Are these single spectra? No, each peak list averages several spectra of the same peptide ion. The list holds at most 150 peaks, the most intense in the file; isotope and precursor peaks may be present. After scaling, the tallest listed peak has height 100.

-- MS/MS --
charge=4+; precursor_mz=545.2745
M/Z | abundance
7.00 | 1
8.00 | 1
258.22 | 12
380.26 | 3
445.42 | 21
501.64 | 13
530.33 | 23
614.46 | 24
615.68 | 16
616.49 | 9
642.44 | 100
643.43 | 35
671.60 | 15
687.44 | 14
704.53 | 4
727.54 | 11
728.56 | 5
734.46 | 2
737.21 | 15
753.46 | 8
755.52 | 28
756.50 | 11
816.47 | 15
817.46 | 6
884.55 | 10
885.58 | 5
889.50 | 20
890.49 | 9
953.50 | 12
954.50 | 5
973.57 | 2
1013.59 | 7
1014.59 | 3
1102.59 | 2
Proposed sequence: RWDALLEEVIHEHVEM[Oxidation]R (prob. 0.90)
Modifications: oxidation on M16
Elemental formula: C95H148N28O29S
Explained intensity: 61%
Cleavages seen: 7 of 16
Taxon: Zea mays
Peak annotations:
| m/z | ion |
|---|---|
| 614.46 | a5 |
| 642.44 | b5 |
| 643.43 | b5 iso1 |
| 687.44 | y5 |
| 727.54 | a6 |
| 755.52 | b6 |
| 756.50 | b6 iso1 |
| 816.47 | y6 |
| 817.46 | y6 iso1 |
| 884.55 | b7 |
| 885.58 | b7 iso1 |
| 953.50 | y7 |
| 954.50 | y7 iso1 |
| 1013.59 | b8 |
| 1014.59 | b8 iso1 |

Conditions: Taxonomy: Zea mays. Tandem mass spectra were obtained by HCD. Low-resolution MS/MS; allow 0.5 m/z on fragment masses.